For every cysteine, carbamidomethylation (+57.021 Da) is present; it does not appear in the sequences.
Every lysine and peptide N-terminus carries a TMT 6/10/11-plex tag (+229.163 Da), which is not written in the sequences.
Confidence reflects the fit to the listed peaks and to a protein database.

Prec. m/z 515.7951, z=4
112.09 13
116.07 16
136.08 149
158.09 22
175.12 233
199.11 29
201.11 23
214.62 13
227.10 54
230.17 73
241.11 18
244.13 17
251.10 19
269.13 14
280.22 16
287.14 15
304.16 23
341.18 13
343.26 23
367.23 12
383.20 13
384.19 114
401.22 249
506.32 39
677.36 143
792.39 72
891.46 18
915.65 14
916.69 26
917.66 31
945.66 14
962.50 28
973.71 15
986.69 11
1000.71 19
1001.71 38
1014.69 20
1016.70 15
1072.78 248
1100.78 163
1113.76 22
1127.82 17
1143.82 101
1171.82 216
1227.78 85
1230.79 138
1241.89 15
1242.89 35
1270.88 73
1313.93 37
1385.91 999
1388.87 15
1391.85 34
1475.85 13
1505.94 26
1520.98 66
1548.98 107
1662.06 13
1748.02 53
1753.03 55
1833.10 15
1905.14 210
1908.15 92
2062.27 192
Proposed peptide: HAEYSVILQEKER
Probability: 90%
Mods: only the fixed ones
Formula: C86[13C]8H152N22[15N]2O27
Matched intensity: 12%
Backbone bonds with an ion: 3 of 12
Residues the ladder does not order: A2-K11
Peak labels: 175.12 [y1 +R], 304.16 [y2 +E], 367.23 [b1 +H], 158.09 [y1-NH3], 287.14 [y2-NH3], 1475.85 [y10-H2O], 112.09 [imm(R-NH3)], 136.08 [imm(Y)], 230.17 [cleaved tag]

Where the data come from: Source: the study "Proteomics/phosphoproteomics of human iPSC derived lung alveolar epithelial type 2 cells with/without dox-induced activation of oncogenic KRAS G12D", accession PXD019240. Organism of origin: Homo sapiens. Conditions of this sample: strain: iPSC line with NKX2-1 GFP and SFTPC tdTomato reporters; material: iPSC-derived alveolar epithelial type 2 cells; genotype: doxycycline-inducible KRAS G12D in AAVS1; extract: whole proteome; tmt mix: doxycycline vs vehicle. The peptides come from proteins digested with trypsin. The instrument in this experiment was Q Exactive HF-X. Processing: isotope clusters collapsed and converted to charge 1; other peaks left as measured.